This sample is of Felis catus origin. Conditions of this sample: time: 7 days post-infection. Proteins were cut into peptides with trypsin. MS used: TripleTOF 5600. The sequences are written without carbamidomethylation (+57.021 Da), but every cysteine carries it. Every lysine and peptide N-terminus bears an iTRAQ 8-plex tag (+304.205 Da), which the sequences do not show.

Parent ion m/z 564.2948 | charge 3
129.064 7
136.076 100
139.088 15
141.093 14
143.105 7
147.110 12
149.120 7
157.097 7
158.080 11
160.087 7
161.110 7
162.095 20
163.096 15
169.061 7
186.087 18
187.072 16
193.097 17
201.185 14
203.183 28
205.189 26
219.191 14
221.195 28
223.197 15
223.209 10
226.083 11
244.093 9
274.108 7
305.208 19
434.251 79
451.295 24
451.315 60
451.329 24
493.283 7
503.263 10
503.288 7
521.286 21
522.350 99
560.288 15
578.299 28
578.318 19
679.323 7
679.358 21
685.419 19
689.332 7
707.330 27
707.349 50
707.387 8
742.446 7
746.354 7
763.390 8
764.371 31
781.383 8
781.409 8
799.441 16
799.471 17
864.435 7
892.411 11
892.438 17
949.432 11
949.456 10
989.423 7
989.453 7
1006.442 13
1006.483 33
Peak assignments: y1 +K (451.315); y2 +A (522.350); y3 +Y (685.419); y4 +G (742.446); y5 +G (799.471); b1 +E (434.251); b2 +S (521.286); b3 +G (578.318); b4 +E (707.349); b5 +G (764.371); b6 +Q (892.438); b7 +G (949.456); b8 +G (1006.483); b3-H2O (560.288); b4-H2O (689.332); b5-H2O (746.354); b8-NH3 (989.453); a2 (493.283); a4 (679.358); a6 (864.435); GE-H2O internal (169.061); GQ internal (186.087); GE internal (187.072); GEG-H2O internal (226.083); GEG internal (244.093); Y immonium (136.076)
Putative peptide: ESGEGQGGYAK
Posterior probability: 0.99
Alternative assignments: none
Modifications: only the fixed ones
Error: -9.3 ppm
Matched intensity: 57%
Source protein: proton-translocating NAD(P)(+) transhydrogenase (NNT, A0ABI7ZK95)
Location: 282-292
Measured neutral mass: 1689.863 Da